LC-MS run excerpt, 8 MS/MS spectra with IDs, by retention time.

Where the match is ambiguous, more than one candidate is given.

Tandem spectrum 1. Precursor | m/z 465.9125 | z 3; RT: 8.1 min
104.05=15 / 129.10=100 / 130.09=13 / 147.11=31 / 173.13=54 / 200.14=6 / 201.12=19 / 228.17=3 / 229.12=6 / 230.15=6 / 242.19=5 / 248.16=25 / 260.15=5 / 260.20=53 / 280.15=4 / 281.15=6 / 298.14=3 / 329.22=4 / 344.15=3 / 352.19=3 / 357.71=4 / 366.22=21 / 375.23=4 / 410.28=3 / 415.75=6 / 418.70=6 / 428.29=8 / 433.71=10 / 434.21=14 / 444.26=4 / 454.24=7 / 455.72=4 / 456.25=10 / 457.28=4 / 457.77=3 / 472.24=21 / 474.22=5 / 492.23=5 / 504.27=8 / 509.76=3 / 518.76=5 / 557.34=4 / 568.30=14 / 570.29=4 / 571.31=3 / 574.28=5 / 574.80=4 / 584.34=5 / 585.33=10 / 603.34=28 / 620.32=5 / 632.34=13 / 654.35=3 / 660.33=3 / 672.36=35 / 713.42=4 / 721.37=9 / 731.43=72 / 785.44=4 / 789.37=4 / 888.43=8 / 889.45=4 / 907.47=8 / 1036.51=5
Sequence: MKVESVTKEDTK picked at isotope +1 [99%]
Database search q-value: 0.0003
What each peak is: 104.05 -> Imm-M, 129.10 -> y1-H2O, 130.09 -> y1-NH3, 147.11 -> y1, 230.15 -> y2-H2O, 248.16 -> y2, 260.15 -> b2, 329.22 -> int. VTK, 454.24 -> y8++, 474.22 -> y4-H2O, 492.23 -> y4, 509.76 -> y9-H2O++, 518.76 -> y9++, 568.30 -> y10++, 574.28 -> b10++, 620.32 -> y5, 632.34 -> y11++, 721.37 -> y6, 907.47 -> y8, 1036.51 -> y9

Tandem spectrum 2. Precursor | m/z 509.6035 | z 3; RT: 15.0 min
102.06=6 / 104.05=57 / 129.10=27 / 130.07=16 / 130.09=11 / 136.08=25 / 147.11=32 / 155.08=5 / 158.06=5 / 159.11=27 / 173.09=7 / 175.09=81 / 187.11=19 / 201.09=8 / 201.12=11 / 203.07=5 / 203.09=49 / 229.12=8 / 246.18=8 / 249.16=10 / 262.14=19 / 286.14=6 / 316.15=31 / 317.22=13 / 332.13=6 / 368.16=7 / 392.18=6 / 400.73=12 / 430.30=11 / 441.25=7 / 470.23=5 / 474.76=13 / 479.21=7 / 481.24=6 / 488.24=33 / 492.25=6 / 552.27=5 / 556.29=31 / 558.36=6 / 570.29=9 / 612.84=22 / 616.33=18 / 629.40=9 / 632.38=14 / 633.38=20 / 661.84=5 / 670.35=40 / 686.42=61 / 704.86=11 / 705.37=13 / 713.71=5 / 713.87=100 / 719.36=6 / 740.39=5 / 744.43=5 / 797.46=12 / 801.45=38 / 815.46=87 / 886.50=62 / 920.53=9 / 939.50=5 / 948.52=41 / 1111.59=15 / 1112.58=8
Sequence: VSDLYFGKKPEDK picked at isotope +1 [99%]
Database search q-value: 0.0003
What each peak is: 102.06 -> Imm-E, 129.10 -> y1-H2O, 130.09 -> y1-NH3, 136.08 -> Imm-Y, 147.11 -> y1, 159.11 -> a2, 187.11 -> b2, 201.12 -> int. DL-CO, 203.07 -> int. SD, 229.12 -> int. DL, 262.14 -> y2, 316.15 -> int. SDL, 392.18 -> int. DLY, 470.23 -> y4-H2O, 474.76 -> y8++, 479.21 -> int. SDLY, 488.24 -> y4, 556.29 -> y9++, 612.84 -> y10++, 616.33 -> y5, 661.84 -> y11-NH3++, 670.35 -> y11++, 704.86 -> y12-H2O++, 705.37 -> y12-H2O++ M+1, 713.87 -> y12++, 744.43 -> y6, 801.45 -> y7, 948.52 -> y8

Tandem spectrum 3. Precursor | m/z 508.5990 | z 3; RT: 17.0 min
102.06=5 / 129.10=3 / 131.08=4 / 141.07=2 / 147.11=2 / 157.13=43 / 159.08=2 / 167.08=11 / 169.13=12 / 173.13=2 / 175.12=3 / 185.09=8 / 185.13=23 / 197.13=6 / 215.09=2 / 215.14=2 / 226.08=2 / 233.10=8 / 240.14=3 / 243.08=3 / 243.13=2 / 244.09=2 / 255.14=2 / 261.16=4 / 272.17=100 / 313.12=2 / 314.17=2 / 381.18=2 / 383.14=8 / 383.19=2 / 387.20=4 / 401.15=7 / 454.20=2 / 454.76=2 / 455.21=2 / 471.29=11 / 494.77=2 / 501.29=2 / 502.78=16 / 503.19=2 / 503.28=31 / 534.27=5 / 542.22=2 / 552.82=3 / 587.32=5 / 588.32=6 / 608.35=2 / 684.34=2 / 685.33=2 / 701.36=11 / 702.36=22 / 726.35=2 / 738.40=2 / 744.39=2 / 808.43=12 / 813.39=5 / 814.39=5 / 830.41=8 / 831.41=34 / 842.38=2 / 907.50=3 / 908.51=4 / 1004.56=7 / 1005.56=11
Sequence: EMGTVPVAEHPLNK picked at isotope +2 [99%]
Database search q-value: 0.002
What each peak is: 102.06 -> a1, 129.10 -> y1-H2O, 131.08 -> y2++, 147.11 -> y1, 233.10 -> a2, 243.08 -> b2-H2O, 261.16 -> y2, 401.15 -> b4-H2O, 471.29 -> y4, 502.78 -> y9++, 503.28 -> y9++ M+1, 608.35 -> y5, 808.43 -> y7, 907.50 -> y8, 1004.56 -> y9, 1005.56 -> y9 M+1

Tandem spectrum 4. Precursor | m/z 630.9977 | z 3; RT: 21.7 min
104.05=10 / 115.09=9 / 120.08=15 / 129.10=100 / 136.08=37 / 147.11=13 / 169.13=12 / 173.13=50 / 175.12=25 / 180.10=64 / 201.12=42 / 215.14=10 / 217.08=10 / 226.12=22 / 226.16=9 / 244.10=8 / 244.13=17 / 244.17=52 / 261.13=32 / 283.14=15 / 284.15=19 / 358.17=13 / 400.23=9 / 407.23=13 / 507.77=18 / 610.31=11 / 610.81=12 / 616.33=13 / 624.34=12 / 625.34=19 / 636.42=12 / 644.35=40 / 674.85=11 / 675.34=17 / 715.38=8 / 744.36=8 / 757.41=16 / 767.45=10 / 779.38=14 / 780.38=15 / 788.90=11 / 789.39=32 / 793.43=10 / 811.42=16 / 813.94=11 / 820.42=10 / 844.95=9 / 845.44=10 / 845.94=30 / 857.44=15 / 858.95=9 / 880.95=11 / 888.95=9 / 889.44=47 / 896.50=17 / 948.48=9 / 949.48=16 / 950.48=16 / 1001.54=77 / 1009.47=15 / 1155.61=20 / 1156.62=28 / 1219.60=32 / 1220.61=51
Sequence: LSINDKPITEM[Oxidation]PQYPK picked at isotope +1 [90%]; or LSINDKPITEMP[Oxidation]QYPK picked at isotope +1 [5%]
The doubt is over which residue is modified.
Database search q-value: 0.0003
What each peak is, assuming the first: 104.05 -> Imm-M, 129.10 -> y1-H2O, 136.08 -> Imm-Y, 147.11 -> y1, 173.13 -> a2, 201.12 -> b2, 226.16 -> y2-H2O, 244.17 -> y2, 358.17 -> int. NDK, 407.23 -> y3, 610.31 -> y10++, 610.81 -> y10++ M+1, 715.38 -> y6-CH4SO, 779.38 -> y6, 780.38 -> y13-NH3++, 788.90 -> y13++, 845.44 -> y14++, 845.94 -> y14++ M+1, 888.95 -> y15++, 889.44 -> y15++ M+1, 1009.47 -> y8, 1155.61 -> y10-CH4SO, 1156.62 -> y10-CH4SO M+1, 1219.60 -> y10, 1220.61 -> y10 M+1

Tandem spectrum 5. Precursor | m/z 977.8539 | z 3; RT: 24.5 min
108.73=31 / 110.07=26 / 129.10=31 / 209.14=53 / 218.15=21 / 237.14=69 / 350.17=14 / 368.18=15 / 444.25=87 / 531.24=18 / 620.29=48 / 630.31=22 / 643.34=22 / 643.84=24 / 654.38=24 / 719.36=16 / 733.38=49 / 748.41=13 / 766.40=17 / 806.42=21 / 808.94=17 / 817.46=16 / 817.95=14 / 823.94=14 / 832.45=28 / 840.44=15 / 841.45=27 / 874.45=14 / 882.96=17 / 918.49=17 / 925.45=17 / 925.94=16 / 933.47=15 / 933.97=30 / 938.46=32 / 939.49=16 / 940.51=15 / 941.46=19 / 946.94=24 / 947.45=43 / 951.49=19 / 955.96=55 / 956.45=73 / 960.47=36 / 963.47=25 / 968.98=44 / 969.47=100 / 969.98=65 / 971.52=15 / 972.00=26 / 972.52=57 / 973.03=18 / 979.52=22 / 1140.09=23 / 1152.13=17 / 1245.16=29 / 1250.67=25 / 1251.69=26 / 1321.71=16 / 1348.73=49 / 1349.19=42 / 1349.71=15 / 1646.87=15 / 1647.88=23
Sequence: HVMYVKDQVGKPLDAPVDVGEPIPEAK [99%]
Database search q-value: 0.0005
What each peak is: 110.07 -> Imm-H, 129.10 -> y1-H2O, 209.14 -> a2, 218.15 -> y2, 237.14 -> b2, 350.17 -> b3-H2O, 368.18 -> b3, 444.25 -> y4, 531.24 -> b4, 630.31 -> b5, 643.34 -> b11++, 643.84 -> b11++ M+1, 654.38 -> y6, 748.41 -> b13++, 766.40 -> y7-NH3, 823.94 -> y16++, 840.44 -> y8, 841.45 -> b15++, 1250.67 -> y12, 1321.71 -> y13, 1349.19 -> b25-NH3++, 1646.87 -> y16, 1647.88 -> y16 M+1

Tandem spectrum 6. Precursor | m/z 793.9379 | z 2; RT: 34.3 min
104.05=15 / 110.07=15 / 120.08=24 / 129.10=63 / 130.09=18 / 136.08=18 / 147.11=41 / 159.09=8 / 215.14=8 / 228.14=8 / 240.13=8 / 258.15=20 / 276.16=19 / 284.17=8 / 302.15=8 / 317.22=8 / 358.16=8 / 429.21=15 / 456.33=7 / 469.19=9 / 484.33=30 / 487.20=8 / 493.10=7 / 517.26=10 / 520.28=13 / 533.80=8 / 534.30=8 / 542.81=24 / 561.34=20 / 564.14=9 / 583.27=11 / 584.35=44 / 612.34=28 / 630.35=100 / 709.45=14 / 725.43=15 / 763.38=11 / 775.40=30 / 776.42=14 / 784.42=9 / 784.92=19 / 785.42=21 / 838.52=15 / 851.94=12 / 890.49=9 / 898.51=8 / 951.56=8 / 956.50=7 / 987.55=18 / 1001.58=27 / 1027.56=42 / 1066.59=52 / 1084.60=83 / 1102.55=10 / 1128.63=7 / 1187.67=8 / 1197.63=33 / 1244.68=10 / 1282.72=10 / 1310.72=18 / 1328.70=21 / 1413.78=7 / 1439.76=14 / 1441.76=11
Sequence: RLTIPQIEDMIEK picked at isotope +1 [99%]
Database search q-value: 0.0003
What each peak is: 104.05 -> Imm-M, 129.10 -> y1-H2O, 130.09 -> y1-NH3, 147.11 -> y1, 258.15 -> y2-H2O, 276.16 -> y2, 456.33 -> a4, 484.33 -> b4, 520.28 -> y4, 533.80 -> b9++, 534.30 -> b9++ M+1, 583.27 -> int. PQIED, 784.92 -> prec-NH3++, 785.42 -> prec-NH3++ M+1, 951.56 -> b8, 1066.59 -> b9, 1102.55 -> y9, 1197.63 -> b10, 1282.72 -> a11, 1310.72 -> b11, 1439.76 -> b12

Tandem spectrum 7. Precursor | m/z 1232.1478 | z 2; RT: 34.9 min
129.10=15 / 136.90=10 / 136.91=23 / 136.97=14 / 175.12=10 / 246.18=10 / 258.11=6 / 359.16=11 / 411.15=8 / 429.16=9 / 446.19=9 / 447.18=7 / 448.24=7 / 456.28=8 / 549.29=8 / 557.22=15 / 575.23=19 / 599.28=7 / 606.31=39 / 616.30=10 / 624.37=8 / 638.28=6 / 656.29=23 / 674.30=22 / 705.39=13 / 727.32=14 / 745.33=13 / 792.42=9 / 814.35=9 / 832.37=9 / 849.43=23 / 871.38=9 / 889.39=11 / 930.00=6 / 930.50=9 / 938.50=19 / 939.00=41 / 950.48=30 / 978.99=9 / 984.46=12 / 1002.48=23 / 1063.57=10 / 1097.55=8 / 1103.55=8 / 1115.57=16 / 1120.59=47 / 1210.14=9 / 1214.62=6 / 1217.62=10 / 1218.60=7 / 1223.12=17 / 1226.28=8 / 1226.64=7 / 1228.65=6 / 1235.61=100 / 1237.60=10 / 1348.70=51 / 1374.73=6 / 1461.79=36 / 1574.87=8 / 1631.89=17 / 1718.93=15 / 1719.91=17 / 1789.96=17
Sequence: ESTEQVASGLLIN[Deamidated]GITGSVGTSDVK [90%]
What each peak is: 129.10 -> y1-H2O, 246.18 -> y2, 258.11 -> int. EQ, 359.16 -> int. TEQ, 429.16 -> b4-H2O, 446.19 -> int. STEQ, 447.18 -> b4, 448.24 -> y4, 549.29 -> y5, 557.22 -> b5-H2O, 575.23 -> b5, 606.31 -> y6, 656.29 -> b6-H2O, 674.30 -> b6, 705.39 -> y7, 727.32 -> b7-H2O, 745.33 -> b7, 792.42 -> y8, 814.35 -> b8-H2O, 832.37 -> b8, 849.43 -> y9, 871.38 -> b9-H2O, 889.39 -> b9, 950.48 -> y10, 984.46 -> b10-H2O, 1002.48 -> b10, 1063.57 -> y11, 1097.55 -> b11-H2O, 1103.55 -> y12-NH3, 1115.57 -> b11, 1120.59 -> y12, 1217.62 -> y13-H2O, 1218.60 -> y13-NH3, 1223.12 -> prec-H2O++, 1228.65 -> b12, 1235.61 -> y13, 1348.70 -> y14, 1461.79 -> y15, 1574.87 -> y16, 1631.89 -> y17, 1718.93 -> y18, 1789.96 -> y19

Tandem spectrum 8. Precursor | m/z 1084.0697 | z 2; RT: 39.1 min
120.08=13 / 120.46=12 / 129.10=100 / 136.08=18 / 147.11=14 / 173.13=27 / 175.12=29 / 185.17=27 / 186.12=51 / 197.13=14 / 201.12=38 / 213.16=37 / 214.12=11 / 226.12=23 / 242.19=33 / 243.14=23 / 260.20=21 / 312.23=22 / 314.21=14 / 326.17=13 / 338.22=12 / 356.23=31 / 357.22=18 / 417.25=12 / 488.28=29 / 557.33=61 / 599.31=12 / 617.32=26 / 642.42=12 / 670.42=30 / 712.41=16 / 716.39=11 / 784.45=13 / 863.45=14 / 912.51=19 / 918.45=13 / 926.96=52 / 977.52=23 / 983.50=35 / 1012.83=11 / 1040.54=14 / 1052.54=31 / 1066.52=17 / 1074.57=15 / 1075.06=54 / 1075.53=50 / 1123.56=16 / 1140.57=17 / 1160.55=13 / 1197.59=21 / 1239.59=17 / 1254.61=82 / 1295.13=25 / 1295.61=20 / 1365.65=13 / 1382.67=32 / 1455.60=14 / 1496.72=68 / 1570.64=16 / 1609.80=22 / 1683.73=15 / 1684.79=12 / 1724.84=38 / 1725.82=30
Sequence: SIIKDINQGGYNFVEALER picked at isotope +1 [99%]
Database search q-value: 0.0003
What each peak is: 120.08 -> Imm-F, 136.08 -> Imm-Y, 173.13 -> a2, 175.12 -> y1, 201.12 -> b2, 242.19 -> int. IK, 314.21 -> b3, 357.22 -> int. IKD, 417.25 -> y3, 488.28 -> y4, 557.33 -> b5, 599.31 -> y10++, 617.32 -> y5, 642.42 -> a6, 670.42 -> b6, 716.39 -> y6, 784.45 -> b7, 863.45 -> y7, 912.51 -> b8, 918.45 -> y16-NH3++, 926.96 -> y16++, 977.52 -> y8, 983.50 -> y17++, 1074.57 -> prec-H2O++, 1075.06 -> prec-NH3++, 1123.56 -> y9-NH3, 1140.57 -> y9, 1197.59 -> y10, 1254.61 -> y11, 1365.65 -> y12-NH3, 1382.67 -> y12, 1496.72 -> y13, 1609.80 -> y14, 1724.84 -> y15

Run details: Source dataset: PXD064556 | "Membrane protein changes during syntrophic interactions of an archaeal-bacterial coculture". The study's record names Nitratidesulfovibrio vulgaris str. Hildenborough and Methanococcus maripaludis S2. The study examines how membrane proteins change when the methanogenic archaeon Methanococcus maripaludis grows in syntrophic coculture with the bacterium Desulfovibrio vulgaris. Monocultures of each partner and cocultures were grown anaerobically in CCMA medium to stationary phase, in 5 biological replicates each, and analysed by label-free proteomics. Sample details: treatment: monoculture; material: whole cells; medium: CCMA medium, anaerobic, 37 °C; time: stationary phase. Protein cleavage by trypsin. Instrument: Orbitrap Exploris 480 (fragmentation by HCD).